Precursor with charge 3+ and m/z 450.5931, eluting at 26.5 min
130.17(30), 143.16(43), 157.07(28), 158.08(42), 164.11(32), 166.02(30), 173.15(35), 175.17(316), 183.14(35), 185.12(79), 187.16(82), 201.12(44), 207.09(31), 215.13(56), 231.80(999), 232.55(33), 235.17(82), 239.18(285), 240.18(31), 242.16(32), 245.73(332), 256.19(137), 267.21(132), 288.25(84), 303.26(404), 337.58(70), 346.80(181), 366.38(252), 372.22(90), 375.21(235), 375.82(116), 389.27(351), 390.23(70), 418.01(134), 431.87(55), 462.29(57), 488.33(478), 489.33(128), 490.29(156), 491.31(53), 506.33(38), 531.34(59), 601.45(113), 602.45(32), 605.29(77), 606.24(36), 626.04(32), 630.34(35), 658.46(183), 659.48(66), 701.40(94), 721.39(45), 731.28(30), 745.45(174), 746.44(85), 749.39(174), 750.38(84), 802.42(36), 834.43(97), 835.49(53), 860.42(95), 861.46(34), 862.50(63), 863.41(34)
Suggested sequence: VRPHDSGLVTLR - 0.99
Mass error: -0.0 ppm
Intensity explained: 78%
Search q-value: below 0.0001
From protein: Phosphoribosylglycinamide formyltransferase 2 Purt (purT, I7F6L3)
Protein positions: 371-382
Species: Mycolicibacterium smegmatis
Observed mass: 1348.757 Da
Fragment assignments:
158.08  y(1)-NH3
175.17  y(1)
231.80  b(6)^3
239.18  b(2)-NH3
245.73  b(4)^2
256.19  b(2)
288.25  y(2)
303.26  b(5)^2
346.80  b(6)^2
366.38  b(7)-H2O^2
372.22  y(3)-NH3
375.21  b(7)^2
389.27  y(3)
390.23  y(3) iso1
431.87  b(8)^2
462.29  a(4)
488.33  y(4)
489.33  y(4) iso1
490.29  b(4)
491.31  b(4) iso1
601.45  y(5)
602.45  y(5) iso1
605.29  b(5)
606.24  b(5) iso1
626.04  y(11)^2
658.46  y(6)
659.48  y(6) iso1
745.45  y(7)
746.44  y(7) iso1
749.39  b(7)
750.38  b(7) iso1
860.42  y(8)
861.46  y(8) iso1
862.50  b(8)
863.41  b(8) iso1

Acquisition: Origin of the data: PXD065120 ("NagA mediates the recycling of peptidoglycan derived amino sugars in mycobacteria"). organism=Mycolicibacterium smegmatis. Conditions of this sample: material: whole cells; medium: Middlebrook 7H9; time: mid-exponential phase (OD600 0.8); genotype: nagA deletion mutant. Protein cleavage by trypsin. The experiment used Orbitrap Fusion as its mass spectrometer. Fragment tolerance: 0.5 m/z.